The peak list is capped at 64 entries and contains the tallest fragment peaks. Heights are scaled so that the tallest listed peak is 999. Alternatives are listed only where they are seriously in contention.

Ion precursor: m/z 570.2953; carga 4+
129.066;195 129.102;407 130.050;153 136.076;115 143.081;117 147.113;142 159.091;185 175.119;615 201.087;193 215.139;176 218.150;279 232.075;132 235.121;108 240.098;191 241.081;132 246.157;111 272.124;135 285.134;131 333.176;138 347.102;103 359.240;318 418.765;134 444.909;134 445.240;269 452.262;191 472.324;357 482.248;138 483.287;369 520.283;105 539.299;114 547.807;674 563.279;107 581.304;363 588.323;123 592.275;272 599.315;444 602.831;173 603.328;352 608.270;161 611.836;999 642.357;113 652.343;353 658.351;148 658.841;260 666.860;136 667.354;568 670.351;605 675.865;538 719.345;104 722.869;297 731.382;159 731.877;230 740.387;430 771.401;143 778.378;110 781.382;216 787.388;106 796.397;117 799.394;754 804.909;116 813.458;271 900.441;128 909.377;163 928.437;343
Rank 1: EIRAEAEQ[Deamidated]QQQ[Deamidated]ERAHLLAR
Probability: 0.95
Alternative assignments: none close
Backbone bonds with an ion: 12 of 18 | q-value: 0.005 | Organism: Homo sapiens | Neutral mass: 2277.152 Da | Residues the ladder does not order: E1-E5, R13-H15
Identified fragments: y1 = 175.119; int AE = 201.087; a2 = 215.139; y2 = 246.157; int AEA = 272.124; y3 = 359.240; y7++ = 418.765; b4-H2O = 452.262; y4 = 472.324; y8++ = 483.287; y9-NH3++ = 539.299; y9++ = 547.807; b5-H2O = 581.304; b5 = 599.315; y10-H2O++ = 602.831; y10-NH3++ = 603.328; y10++ = 611.836; a6 = 642.357; b6-H2O = 652.343; y11-H2O++ = 666.860; y11-NH3++ = 667.354; b6 = 670.351; y11++ = 675.865; y12-H2O++ = 731.382; y12-NH3++ = 731.877; y12++ = 740.387; a7 = 771.401; b7-H2O = 781.382; y13-NH3++ = 796.397; b7 = 799.394; y13++ = 804.909; a8 = 900.441; b8 = 928.437

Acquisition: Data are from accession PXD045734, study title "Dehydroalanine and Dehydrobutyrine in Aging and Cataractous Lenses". The sample is from Homo sapiens. Sample conditions: material: lens fiber cells; extract: urea-insoluble fraction; lens region: cortex. Cleaved with trypsin. Peptides were fragmented with HCD and the spectra were recorded on Q Exactive.